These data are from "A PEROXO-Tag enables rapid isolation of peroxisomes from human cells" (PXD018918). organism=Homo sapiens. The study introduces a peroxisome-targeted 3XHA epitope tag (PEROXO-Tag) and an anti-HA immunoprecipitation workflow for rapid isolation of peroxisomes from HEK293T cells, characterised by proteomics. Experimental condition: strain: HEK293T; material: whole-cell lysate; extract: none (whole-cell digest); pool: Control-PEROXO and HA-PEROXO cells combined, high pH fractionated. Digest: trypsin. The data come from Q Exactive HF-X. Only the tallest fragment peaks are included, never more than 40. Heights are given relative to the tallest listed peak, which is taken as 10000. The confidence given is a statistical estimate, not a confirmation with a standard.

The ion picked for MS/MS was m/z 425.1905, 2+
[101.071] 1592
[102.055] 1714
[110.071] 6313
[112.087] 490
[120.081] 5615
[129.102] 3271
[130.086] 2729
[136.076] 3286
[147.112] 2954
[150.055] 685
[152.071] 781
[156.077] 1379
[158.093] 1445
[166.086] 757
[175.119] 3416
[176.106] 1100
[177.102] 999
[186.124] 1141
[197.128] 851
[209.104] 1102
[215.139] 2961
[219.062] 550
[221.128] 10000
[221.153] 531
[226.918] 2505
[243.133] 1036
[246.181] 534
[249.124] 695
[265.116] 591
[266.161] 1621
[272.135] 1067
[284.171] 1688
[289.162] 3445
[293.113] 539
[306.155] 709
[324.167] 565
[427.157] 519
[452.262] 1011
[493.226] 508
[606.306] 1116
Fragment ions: 221.128: a2; 110.071: immonium H; 120.081: immonium F; 129.102: y1-H2O; 147.112: y1; 130.086: y1-NH3; 284.171: y2; 266.161: y2-H2O; 209.104: AH internal; 452.262: y4; 306.155: PAH internal; 249.124: b2
Match: TFC(mmts)PAHK
Chance of being right: 0.98
Close rivals: none
Modified residues: methylthio (MMTS) blocking on C3
Protein: Fatty acid synthase (FASN, P49327)
Residues: 1879-1885
Observed mass: 848.366 Da